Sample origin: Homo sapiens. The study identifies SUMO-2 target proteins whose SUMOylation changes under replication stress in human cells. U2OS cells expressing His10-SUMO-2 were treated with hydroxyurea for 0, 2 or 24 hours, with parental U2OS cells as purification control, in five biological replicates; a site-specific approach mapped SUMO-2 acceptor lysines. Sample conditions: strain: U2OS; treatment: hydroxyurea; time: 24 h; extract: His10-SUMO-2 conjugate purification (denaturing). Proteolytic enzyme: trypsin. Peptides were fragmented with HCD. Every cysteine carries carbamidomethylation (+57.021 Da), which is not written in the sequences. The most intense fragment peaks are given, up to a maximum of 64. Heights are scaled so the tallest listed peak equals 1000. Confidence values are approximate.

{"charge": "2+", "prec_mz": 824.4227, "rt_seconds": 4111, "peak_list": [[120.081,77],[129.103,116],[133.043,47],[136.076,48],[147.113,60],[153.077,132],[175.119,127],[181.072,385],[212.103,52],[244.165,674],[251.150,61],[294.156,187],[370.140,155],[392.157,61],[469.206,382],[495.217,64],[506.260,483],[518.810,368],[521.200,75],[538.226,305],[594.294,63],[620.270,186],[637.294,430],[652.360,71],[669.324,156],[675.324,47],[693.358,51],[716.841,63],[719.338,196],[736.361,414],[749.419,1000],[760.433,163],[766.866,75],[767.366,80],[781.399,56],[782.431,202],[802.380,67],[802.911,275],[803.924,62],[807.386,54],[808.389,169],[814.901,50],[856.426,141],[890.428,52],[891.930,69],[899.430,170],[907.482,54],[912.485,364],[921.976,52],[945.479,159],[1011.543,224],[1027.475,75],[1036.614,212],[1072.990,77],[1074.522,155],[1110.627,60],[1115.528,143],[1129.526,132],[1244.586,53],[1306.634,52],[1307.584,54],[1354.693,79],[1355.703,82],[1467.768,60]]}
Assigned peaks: 749.419 is y7 | 244.165 is y2 | 506.260 is internal-PPPVD | 637.294 is b5 | 736.361 is b6 | 181.072 is b1 | 912.485 is y8 | 538.226 is b4 | 1011.543 is y9 | 294.156 is b2 | 899.430 is b7 | 153.077 is a1 | 129.103 is y1-H2O | 1355.703 is y12 iso1 | 1354.693 is y12 | 652.360 is y6 | 1110.627 is y10 | 1467.768 is y13 | 147.113 is y1 | 136.076 is Y immonium
Interpretation: [+43.0058]-HIDEVVYPPPVDPK [firm]
PTMs: carbamylation on the N-terminus
Elemental formula: C76H114N18O23
Explained intensity: 52%
Cleavages seen: 9 of 13
Protein's organism: Homo sapiens
Neutral mass: 1646.831 Da
Stretches of unproven order: D3-E4, P9-D12